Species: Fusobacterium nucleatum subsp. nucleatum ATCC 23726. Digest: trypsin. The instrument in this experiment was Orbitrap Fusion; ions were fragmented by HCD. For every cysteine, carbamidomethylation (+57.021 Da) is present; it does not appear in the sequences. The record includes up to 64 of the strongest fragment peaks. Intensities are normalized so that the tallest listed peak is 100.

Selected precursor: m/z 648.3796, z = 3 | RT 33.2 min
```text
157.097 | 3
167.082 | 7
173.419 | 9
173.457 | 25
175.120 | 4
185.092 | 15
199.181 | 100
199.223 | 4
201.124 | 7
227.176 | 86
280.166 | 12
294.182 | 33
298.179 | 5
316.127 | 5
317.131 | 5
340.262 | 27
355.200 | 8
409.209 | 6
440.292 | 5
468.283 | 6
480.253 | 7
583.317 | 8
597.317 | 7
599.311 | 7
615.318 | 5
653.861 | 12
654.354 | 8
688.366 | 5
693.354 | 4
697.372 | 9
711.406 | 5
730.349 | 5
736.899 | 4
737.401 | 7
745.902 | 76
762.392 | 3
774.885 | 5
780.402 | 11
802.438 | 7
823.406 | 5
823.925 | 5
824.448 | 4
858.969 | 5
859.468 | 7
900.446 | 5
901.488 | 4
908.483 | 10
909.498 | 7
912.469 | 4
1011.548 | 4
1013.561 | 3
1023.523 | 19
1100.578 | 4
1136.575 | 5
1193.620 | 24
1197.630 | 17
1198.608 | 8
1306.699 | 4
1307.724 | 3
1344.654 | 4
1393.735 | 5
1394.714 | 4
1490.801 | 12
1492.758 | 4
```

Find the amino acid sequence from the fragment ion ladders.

The precursor is at m/z 648.3796, its charge is 3+, and its neutral mass is 1942.117 Da.

Beginning at water plus a proton (19.018), read the y ions from the C-terminus:
y2 294.182: +275.164 = a gap that could be F + K
y3 409.209: +115.027 = D
y4 480.253: +71.044 = A
y6 693.354: +213.101 = a gap that could be N + V
y7 780.402: +87.048 = S
y8 908.483: +128.081 = K
y9 1023.523: +115.040 = D
y11 1193.620: +170.097 = a gap that could be A + V, or G + L/I
y12 1306.699: +113.079 = L/I
y13 1393.735: +87.036 = S
y14 1490.801: +97.066 = P
Step from the last y ion to MH+: 452.32 = an open gap

b ions in order from the N-terminus, measured from a proton (1.007):
b2 227.176: +226.169 = maybe L/I + L/I
b3 340.262: +113.086 = L/I

Joining the ladders at b 340.262 and y 1490.801: 113.07 = L/I

Combined: <gap 226.169>LLPSL<gap 170.097>DKS<gap 213.101>AD<gap 275.164>. These steps give only the mass of each gap. Each L may be isoleucine.

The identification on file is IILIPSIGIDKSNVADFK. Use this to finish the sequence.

Gap 226.169 -> II (226.168)
Gap 170.097 -> GI (170.106)
Gap 213.101 -> NV (213.111)
Gap 275.164 -> FK (275.163)
Total: 1942.114 Da calculated, 1942.117 Da from the precursor.

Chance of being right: 0.99
Peak assignments: 157.097 = int PS-CO; 167.082 = int PS-H2O; 185.092 = int PS; 199.181 = a2; 201.124 = int SI; 227.176 = b2; 280.166 = int IPS-H2O; 294.182 = y2; 298.179 = int IPS; 340.262 = b3; 355.200 = int PSIG; 409.209 = y3; 468.283 = int PSIGI; 480.253 = y4; 597.317 = y11(2+); 653.861 = y12(2+); 688.366 = y13-H2O(2+); 693.354 = y6; 697.372 = y13(2+); 736.899 = y14-H2O(2+); 737.401 = y14-H2O(2+) M+1; 745.902 = y14(2+); 762.392 = y7-H2O; 780.402 = y7; 802.438 = y15(2+); 858.969 = y16(2+); 859.468 = y16(2+) M+1; 908.483 = y8; 1023.523 = y9; 1136.575 = y10; 1193.620 = y11; 1306.699 = y12; 1393.735 = y13; 1490.801 = y14